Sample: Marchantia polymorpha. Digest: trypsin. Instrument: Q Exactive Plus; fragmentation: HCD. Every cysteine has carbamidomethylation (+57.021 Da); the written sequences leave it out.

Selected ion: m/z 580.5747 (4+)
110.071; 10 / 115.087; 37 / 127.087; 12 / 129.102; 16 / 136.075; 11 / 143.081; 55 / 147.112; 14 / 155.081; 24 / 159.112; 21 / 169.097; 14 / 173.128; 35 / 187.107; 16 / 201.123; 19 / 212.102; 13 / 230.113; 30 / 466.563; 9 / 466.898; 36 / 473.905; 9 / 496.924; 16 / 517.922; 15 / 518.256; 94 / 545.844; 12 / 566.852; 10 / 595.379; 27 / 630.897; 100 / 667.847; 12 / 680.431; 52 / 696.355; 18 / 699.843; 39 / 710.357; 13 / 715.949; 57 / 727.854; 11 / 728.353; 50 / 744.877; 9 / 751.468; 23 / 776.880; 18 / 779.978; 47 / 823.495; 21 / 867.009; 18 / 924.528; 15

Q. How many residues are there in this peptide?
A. 24 amino acid residues.

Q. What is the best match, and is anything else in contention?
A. AASLEDSSGAAVAVVRPAPARPVK
Confidence: very high, 99%

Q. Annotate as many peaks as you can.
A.
- y(1), 147.112
- y(10)^2+, 545.844
- y(11)^2+, 595.379
- y(12)^2+, 630.897
- y(13)^2+, 680.431
- y(14)^2+, 715.949
- y(15)^2+, 751.468
- y(16)^2+, 779.978
- y(17)^2+, 823.495
- y(18)^2+, 867.009
- y(19)^2+, 924.528
- b(2), 143.081
- b(3), 230.113
- y(1)-18, 129.102
- b(3)-18, 212.102
- a(2), 115.087
- internal PA, 169.097
- internal SL-28, 173.128
- internal SL, 201.123

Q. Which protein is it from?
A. C2H2-type domain-containing protein (AXG93_2189s1090, A0A176WSI0), residues 96 to 119.

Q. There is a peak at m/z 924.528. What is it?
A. At m/z 924.528 the ion is y(19)^2+, which denotes the last 19 residues (DSSGAAVAVVRPAPARPVK), charge 2+.

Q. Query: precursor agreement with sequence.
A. Calculated m/z: 580.5749; error: -0.4 ppm.